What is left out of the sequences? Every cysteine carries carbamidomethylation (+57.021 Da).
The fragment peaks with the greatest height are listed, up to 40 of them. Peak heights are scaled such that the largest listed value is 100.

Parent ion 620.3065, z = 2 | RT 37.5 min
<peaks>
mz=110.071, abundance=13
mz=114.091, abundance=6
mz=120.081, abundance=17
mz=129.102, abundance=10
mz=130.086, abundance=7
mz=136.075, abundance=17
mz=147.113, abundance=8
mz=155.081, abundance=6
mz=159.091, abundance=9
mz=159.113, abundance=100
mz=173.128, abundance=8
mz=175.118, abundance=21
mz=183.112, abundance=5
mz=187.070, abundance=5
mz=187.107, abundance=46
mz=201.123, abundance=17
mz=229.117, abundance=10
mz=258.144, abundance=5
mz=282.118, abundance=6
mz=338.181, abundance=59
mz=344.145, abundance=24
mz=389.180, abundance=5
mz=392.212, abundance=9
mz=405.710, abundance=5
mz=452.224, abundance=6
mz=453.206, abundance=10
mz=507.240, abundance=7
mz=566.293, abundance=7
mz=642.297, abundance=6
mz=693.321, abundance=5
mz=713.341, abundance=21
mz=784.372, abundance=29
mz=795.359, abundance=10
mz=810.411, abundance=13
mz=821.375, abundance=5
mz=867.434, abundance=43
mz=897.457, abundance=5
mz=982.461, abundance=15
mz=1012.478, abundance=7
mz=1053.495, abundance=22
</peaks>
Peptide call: SVADGPFIDYR
Assignment confidence: very high
Close rivals: n/a
Calculated mass: 1238.5932 Da | Precursor mass error: +4.3 ppm | Matched intensity: 66% | Bond coverage: 8 of 10 | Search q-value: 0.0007 | Precursor neutral mass: 1238.598 Da
Fragment matches: 120.081 = imm. F | 136.075 = imm. Y | 155.081 = int GP | 159.113 = a(2) | 175.118 = y(1) | 187.070 = int AD | 187.107 = b(2) | 201.123 = int ID-28 | 229.117 = int ID | 258.144 = b(3) | 338.181 = y(2) | 405.710 = y(6)^2 | 453.206 = y(3) | 566.293 = y(4) | 810.411 = y(6) | 867.434 = y(7) | 982.461 = y(8) | 1053.495 = y(9)

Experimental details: Proteolysis was carried out with trypsin. The mass spectrometer used was Q Exactive, with HCD as the fragmentation method.